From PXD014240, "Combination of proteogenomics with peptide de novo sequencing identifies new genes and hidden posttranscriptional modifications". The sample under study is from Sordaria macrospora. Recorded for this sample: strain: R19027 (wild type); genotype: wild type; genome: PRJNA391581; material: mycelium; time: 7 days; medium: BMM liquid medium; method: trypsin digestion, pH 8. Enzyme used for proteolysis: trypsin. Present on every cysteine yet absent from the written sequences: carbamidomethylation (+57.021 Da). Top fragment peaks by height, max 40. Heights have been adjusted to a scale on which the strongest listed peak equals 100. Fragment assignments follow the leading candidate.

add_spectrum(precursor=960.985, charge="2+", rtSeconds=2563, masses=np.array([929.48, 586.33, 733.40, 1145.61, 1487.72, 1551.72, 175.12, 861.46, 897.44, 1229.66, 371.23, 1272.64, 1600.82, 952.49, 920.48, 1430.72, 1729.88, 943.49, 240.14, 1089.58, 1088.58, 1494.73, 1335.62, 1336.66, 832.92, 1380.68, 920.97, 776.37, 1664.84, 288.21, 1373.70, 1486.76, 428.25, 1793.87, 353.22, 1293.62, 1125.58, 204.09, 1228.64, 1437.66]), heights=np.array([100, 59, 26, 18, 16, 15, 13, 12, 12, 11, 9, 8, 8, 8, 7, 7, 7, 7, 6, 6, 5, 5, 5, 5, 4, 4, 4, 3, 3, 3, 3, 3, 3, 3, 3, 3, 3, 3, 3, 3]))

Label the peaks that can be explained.
175.12 y1 +R, 288.21 y2 +L, 586.33 y5 +PSN, 733.40 y6 +F, 861.46 y7 +Q, 1088.58 y10 +GGL, 1145.61 y11 +G, 371.23 b3 +KEL, 428.25 b4 +G, 776.37 b8, 1335.62 b14, 1228.64 y12-CH4SO, 240.14 b2-H2O, 353.22 b3-H2O, 1089.58 y10 M+1

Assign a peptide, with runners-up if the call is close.
KELGGGSM(+15.99)GGGLQFPSNLR, probability 0.99

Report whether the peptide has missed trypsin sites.
It contains 1, located after K1.

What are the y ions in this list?
y1, y2, y5, y6, y7, y10 and y11.